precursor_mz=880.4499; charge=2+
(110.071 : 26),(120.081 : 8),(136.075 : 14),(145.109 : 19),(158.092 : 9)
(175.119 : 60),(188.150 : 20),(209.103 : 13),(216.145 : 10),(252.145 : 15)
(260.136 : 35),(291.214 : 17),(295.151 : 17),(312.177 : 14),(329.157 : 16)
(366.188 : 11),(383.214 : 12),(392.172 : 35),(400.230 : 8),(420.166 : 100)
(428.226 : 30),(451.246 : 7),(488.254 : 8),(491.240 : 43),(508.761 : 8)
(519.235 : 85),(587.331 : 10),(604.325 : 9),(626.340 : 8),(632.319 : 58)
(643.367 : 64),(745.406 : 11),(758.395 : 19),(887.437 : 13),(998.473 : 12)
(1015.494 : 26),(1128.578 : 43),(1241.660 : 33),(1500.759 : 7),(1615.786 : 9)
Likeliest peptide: [+144.1021]-DC[+57.0215]VLLQEDFLAHR [confident, 99%]
PTMs: an iTRAQ 4-plex tag on the N-terminus and carbamidomethylation on C2
Elemental formula: C74[13C]3H122N21[15N]O23S
Error: +0.4 ppm
Explained intensity: 82%
Bonds covered: 11 of 12
Observed mass: 1758.885 Da
Residues the ladder does not order: F9-L10
Explained peaks: 110.071 [immonium H]; 120.081 [immonium F]; 145.109 [intact tag]; 158.092 [y1-NH3]; 175.119 [y1]; 209.103 [int. AH]; 260.136 [b1]; 295.151 [y2-NH3]; 312.177 [y2]; 366.188 [y3-NH3]; 383.214 [y3]; 392.172 [a2]; 420.166 [b2]; 491.240 [a3]; 519.235 [b3]; 604.325 [a4]; 626.340 [y5-NH3]; 632.319 [b4]; 643.367 [y5]; 745.406 [b5]; 758.395 [y6]; 887.437 [y7]; 998.473 [y8-NH3]; 1015.494 [y8]; 1128.578 [y9]; 1241.660 [y10]; 1500.759 [y12]

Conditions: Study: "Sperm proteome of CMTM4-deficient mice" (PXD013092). The analysed material came from Mus musculus. Conditions of this sample: material: sperm; itraq mix: Cmtm4 knockout and wild type. Proteolysis: trypsin. For these measurements the instrument was Q Exactive.